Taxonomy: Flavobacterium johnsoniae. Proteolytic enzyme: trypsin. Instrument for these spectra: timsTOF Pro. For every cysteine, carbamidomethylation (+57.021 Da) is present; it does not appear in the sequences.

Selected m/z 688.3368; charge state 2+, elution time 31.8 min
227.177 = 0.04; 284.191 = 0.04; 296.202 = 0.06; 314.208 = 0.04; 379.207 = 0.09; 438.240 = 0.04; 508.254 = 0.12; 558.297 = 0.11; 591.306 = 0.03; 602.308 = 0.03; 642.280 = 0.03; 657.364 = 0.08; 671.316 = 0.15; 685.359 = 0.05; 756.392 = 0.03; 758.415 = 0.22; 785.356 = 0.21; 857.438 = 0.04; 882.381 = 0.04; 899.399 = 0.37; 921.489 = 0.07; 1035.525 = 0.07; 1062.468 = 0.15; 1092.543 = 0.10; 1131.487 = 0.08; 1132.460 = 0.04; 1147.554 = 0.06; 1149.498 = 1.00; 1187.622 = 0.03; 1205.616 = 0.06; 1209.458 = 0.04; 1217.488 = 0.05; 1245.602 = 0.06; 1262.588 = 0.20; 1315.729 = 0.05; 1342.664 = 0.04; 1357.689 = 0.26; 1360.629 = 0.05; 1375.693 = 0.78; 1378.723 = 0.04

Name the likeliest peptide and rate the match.
IISYNNYEGFR - firm

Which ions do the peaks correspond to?
227.177: b2 | 296.202: b3-H2O | 314.208: b3 | 379.207: y3 | 508.254: y4 | 591.306: b5 | 671.316: y5 | 785.356: y6 | 882.381: y7-NH3 | 899.399: y7 | 1062.468: y8 | 1131.487: y9-H2O | 1132.460: y9-NH3 | 1149.498: y9 | 1262.588: y10
Likely also present: LGIGNYTVSQAPR (2+), giving 558.297: y5 | 758.415: y7 | 1035.525: y9 | 1092.543: y10